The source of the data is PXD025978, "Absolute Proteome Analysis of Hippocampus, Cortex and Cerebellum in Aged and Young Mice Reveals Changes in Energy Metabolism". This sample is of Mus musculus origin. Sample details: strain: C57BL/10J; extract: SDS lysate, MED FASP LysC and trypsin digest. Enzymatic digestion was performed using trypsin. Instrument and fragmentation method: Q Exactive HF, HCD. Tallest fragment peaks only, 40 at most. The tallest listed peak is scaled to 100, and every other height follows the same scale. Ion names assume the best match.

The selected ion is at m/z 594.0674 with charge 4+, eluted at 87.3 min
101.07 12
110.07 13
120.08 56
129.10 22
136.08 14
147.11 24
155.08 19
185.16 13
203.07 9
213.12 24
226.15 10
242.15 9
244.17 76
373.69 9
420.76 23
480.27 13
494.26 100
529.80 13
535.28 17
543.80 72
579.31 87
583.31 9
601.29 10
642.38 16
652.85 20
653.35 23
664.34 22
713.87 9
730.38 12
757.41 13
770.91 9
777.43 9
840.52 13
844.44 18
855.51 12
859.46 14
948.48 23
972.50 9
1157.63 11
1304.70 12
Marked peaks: 147.11 y1 +K, 244.17 y2 +P, 642.38 y6, 757.41 y7 +D, 844.44 y8 +S, 972.50 y10 +GA, 535.28 y11++ +P, 583.31 b5, 373.69 b6++ +Y, 859.46 b7 +L, 494.26 b8++ +Q, 543.80 b9++ +V, 1157.63 b10 +A, 579.31 b10++, 1304.70 b11 +F, 652.85 b11++, 129.10 y1-H2O, 226.15 y2-H2O, 155.08 internal PG, 203.07 internal SD, 242.15 internal LQ, 101.07 Q immonium, 110.07 H immonium, 120.08 F immonium, 136.08 Y immonium, 653.35 b11++ 13C
Leading candidate: AARFHYLQVAFPGASDADLVPK
Estimated probability: 0.99
Chemical formula: C110H165N29O30
Calculated mass: 2372.2277 Da
Bonds covered: 13 of 21
Source protein: ArfGAP with dual PH domains 1 (Adap1, E9PY16)
Observed mass: 2372.240 Da
Stretches of unproven order: A1-H5, G13-A14, A17-V20